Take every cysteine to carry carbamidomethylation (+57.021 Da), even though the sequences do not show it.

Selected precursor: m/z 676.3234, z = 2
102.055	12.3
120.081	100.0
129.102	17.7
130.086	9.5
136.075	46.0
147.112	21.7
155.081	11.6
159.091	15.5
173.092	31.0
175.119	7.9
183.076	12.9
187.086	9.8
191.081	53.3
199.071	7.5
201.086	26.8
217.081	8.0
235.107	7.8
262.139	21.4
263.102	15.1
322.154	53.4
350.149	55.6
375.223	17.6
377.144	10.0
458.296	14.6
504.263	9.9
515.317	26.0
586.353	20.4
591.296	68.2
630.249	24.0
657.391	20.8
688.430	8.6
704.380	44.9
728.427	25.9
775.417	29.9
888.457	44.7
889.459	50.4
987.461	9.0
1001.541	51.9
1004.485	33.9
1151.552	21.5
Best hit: EAFDNAISELDK
Conf.: 0.99
Also possible: -
Modified residues: none
Chemical formula: C58H90N14O23
Calculated mass: 1350.6303 Da
Mass error: +1.4 ppm
Explained intensity: 57%
From protein: 14-3-3-like protein (LOC116304787, A0A6P8IWK4)
Residues: 200-211
Explained peaks:
102.055	12.3 "a1"
120.081	100.0 "immonium F"
129.102	17.7 "y1-H2O"
130.086	9.5 "y1-NH3"
136.075	46.0 "?"
147.112	21.7 "y1"
155.081	11.6 "?"
159.091	15.5 "?"
173.092	31.0 "a2"
175.119	7.9 "?"
183.076	12.9 "b2-H2O"
187.086	9.8 "?"
191.081	53.3 "?"
199.071	7.5 "int. SE-H2O"
201.086	26.8 "b2"
217.081	8.0 "int. SE"
235.107	7.8 "int. FD-CO"
262.139	21.4 "y2"
263.102	15.1 "int. FD"
322.154	53.4 "?"
350.149	55.6 "?"
375.223	17.6 "y3"
377.144	10.0 "int. FDN"
458.296	14.6 "?"
504.263	9.9 "y4"
515.317	26.0 "?"
586.353	20.4 "?"
591.296	68.2 "y5"
630.249	24.0 "b6-H2O"
657.391	20.8 "?"
688.430	8.6 "?"
704.380	44.9 "y6"
728.427	25.9 "?"
775.417	29.9 "y7"
888.457	44.7 "?"
889.459	50.4 "y8"
987.461	9.0 "y9-NH3"
1001.541	51.9 "?"
1004.485	33.9 "y9"
1151.552	21.5 "y10"

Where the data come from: The sample under study is from Actinia fragacea. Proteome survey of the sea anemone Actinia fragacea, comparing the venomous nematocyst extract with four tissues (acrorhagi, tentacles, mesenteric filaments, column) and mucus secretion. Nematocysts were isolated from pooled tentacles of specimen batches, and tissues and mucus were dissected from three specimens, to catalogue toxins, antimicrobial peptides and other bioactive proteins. The proteins were cleaved with trypsin. Recorded on Q Exactive HF.